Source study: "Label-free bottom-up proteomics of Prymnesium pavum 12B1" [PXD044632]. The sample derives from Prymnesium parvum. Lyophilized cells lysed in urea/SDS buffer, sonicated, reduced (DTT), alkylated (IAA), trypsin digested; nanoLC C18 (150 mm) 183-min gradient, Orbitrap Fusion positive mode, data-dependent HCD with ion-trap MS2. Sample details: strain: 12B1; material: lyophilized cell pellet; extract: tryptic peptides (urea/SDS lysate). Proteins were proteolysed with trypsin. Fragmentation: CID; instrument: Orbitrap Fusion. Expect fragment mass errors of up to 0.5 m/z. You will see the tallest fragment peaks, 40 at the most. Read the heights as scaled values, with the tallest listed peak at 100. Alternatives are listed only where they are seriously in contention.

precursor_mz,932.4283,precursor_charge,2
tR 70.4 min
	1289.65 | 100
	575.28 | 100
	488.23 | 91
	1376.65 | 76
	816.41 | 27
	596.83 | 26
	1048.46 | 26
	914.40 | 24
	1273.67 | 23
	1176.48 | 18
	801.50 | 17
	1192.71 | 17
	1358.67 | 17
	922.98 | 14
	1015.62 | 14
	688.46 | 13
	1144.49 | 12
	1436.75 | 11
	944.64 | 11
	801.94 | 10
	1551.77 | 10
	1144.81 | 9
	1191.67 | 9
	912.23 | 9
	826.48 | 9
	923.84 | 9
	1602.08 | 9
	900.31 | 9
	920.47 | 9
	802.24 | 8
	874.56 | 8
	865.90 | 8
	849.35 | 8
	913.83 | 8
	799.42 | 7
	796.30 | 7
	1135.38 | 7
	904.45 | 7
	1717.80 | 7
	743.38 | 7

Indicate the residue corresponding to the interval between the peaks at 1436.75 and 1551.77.
That is a gap of 115.02, so it matches aspartate (D) (residue mass 115.03).

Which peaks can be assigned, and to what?
1289.65 is b12, 575.28 is y5, 488.23 is y4, 1376.65 is b13, 816.41 is y7, 1048.46 is b10, 1273.67 is y11, 1176.48 is b11, 1358.67 is b13-18, 1015.62 is y9, 688.46 is y6, 1144.49 is y10, 1436.75 is y12, 944.64 is y8, 1551.77 is y13, 920.47 is b9, 849.35 is b8, 799.42 is y7-17

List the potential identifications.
{"GAIADYEEAQQISPEDK": 0.99}

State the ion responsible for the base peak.
Identity of m/z 1289.65: b12 - the first 12 residues (GAIADYEEAQQI), charge 1+.

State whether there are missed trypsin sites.
No missed cleavages.

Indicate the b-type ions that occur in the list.
b8, b9, b10, b11, b12 and b13.

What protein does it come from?
J domain-containing protein (AB1Y20_014146, A0AB34ICV9), residues 484 to 500.